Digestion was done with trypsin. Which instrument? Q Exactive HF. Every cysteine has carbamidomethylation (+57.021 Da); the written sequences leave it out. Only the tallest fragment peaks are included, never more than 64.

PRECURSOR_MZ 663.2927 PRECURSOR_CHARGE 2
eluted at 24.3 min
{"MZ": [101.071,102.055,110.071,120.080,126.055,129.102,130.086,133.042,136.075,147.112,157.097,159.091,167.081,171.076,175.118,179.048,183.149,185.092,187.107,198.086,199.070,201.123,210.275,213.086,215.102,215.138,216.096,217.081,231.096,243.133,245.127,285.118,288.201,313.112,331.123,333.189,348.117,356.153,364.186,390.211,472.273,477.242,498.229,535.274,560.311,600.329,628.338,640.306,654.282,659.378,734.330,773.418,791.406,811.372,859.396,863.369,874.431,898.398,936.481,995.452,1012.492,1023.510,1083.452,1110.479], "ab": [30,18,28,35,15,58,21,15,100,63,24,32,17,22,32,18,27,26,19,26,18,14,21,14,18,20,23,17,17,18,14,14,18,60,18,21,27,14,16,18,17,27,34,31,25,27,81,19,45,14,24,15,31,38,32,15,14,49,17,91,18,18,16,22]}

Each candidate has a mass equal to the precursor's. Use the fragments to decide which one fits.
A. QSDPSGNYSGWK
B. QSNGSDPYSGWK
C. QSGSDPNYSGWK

A, QSDPSGNYSGWK. Number of matched b and y ions: 12 for A, 7 for B and 7 for C.

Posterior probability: 99%
What each peak is: 136.075 -> imm(Y), 995.452 -> y9, 147.112 -> y1, 313.112 -> b3-H2O, 129.102 -> y1-H2O, 898.398 -> y8, 654.282 -> p-H2O++, 811.372 -> y7, 498.229 -> y9++, 159.091 -> imm(W), 101.071 -> a1, 477.242 -> y4, 185.092 -> internal PS, 198.086 -> b2-H2O, 157.097 -> internal PS-CO, 216.096 -> b2, 1110.479 -> y10, 333.189 -> y2, 130.086 -> y1-NH3, 640.306 -> y5, 331.123 -> b3, 199.070 -> b2-NH3, 390.211 -> y3, 167.081 -> internal PS-H2O, 213.086 -> internal DP, 356.153 -> internal PSGN